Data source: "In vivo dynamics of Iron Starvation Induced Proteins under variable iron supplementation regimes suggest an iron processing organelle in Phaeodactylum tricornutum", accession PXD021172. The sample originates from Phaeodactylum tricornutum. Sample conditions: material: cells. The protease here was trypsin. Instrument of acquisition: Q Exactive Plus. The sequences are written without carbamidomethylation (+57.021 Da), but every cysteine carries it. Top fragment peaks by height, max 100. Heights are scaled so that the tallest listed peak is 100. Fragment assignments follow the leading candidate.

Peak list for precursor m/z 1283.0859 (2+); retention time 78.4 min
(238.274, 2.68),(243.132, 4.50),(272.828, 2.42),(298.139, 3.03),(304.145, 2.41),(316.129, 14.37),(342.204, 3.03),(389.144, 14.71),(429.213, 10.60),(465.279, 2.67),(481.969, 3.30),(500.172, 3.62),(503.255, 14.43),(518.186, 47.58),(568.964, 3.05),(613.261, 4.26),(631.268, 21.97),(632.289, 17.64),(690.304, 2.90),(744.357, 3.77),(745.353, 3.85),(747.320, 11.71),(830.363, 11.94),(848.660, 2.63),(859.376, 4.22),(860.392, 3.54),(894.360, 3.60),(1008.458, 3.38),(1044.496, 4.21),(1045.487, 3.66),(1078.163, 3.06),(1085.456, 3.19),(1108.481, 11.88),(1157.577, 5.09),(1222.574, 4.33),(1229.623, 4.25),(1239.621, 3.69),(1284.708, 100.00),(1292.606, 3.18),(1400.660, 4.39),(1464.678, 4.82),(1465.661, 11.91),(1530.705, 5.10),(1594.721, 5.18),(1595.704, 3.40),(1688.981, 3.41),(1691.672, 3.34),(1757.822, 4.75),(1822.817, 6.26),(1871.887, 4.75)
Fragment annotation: 503.255 -> y5 | 632.289 -> y6 +E | 747.320 -> y7 +D | 894.360 -> y8 +M[Oxidation] | 1108.481 -> y10 +TL | 1292.606 -> y12 +AL | 1464.678 -> y14 +GD | 389.144 -> b3 +SDW | 518.186 -> b4 +E | 631.268 -> b5 +I | 744.357 -> b6 +I | 859.376 -> b7 +D | 429.213 -> y4-NH3 | 830.363 -> y8-CH4SO | 1044.496 -> y10-CH4SO | 1157.577 -> y11-CH4SO | 1400.660 -> y14-CH4SO | 500.172 -> b4-H2O | 613.261 -> b5-H2O | 243.132 -> int. EI | 316.129 -> int. WE
Rank 1: SDWEIIDIEGDALTLM[Oxidation]DEGGNQK, probability 99%
Calculated mass: 2564.1588 Da
Precursor mass error: -0.6 ppm
Share of listed intensity explained: 52%
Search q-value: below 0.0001
From protein: Eukaryotic translation initiation factor 5A (PHATRDRAFT_17954, B7FR46)
Residues: 89-111